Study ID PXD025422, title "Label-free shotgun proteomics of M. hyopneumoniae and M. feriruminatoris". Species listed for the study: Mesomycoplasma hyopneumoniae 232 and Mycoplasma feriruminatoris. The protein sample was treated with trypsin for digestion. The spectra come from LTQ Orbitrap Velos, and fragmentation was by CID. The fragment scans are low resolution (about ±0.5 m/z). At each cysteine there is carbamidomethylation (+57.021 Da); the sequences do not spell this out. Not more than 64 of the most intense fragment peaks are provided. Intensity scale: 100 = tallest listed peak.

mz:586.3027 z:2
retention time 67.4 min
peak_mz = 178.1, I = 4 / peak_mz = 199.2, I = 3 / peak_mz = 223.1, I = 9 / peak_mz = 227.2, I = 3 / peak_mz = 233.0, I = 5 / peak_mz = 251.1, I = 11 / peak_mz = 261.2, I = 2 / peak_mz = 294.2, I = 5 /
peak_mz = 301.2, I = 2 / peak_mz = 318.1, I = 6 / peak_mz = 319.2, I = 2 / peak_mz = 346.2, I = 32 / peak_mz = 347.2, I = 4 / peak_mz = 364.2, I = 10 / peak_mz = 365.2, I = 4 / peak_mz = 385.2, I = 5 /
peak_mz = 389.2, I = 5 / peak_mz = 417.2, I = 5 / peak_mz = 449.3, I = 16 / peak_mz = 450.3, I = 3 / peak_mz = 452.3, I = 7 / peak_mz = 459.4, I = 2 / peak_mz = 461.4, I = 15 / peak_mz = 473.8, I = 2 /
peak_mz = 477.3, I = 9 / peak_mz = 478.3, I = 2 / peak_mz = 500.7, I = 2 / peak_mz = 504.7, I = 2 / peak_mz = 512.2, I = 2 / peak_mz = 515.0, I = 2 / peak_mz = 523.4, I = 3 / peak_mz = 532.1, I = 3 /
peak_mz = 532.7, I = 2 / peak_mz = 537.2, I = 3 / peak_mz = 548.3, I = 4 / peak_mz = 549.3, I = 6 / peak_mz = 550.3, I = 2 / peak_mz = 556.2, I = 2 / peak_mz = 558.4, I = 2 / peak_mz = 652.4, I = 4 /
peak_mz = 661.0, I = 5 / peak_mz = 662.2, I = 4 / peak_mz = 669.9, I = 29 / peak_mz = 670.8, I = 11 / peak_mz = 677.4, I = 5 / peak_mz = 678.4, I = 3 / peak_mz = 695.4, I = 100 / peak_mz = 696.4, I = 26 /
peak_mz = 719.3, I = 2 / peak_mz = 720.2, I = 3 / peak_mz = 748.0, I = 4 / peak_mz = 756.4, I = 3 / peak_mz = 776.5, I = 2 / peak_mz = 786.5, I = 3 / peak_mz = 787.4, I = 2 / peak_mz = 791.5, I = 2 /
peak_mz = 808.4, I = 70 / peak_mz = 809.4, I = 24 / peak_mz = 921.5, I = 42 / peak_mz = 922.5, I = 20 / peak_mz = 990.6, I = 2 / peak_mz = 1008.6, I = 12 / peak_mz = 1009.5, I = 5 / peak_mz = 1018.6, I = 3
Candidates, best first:
1. YSLIENSAFK (confident, 99%)
Elemental formula: C54H82N12O17; Theoretical neutral mass: 1170.5921 Da; Precursor error: -1.1 ppm; Explained intensity: 75%; Bond coverage: 7 of 9; Protein match: Protein p97 cilium adhesin (P97, Q601L9); Position in protein: 720-729; Order not shown by the fragments: E5-N6, F9-K10
Peak identities: {"223.1": "a2", "233.0": "b2-H2O", "251.1": "b2", "294.2": "y2", "346.2": "b3-H2O", "364.2": "b3", "365.2": "y3", "449.3": "a4", "452.3": "y4", "459.4": "b4-H2O", "461.4": "y8++", "477.3": "b4", "478.3": "b4 M+1", "548.3": "y5-H2O", "549.3": "y5-NH3", "550.3": "y5-NH3 M+1", "677.4": "y6-H2O", "695.4": "y6", "696.4": "y6 M+1", "808.4": "y7", "809.4": "y7 M+1", "921.5": "y8", "922.5": "y8 M+1", "990.6": "y9-H2O", "1008.6": "y9", "1009.5": "y9 M+1"}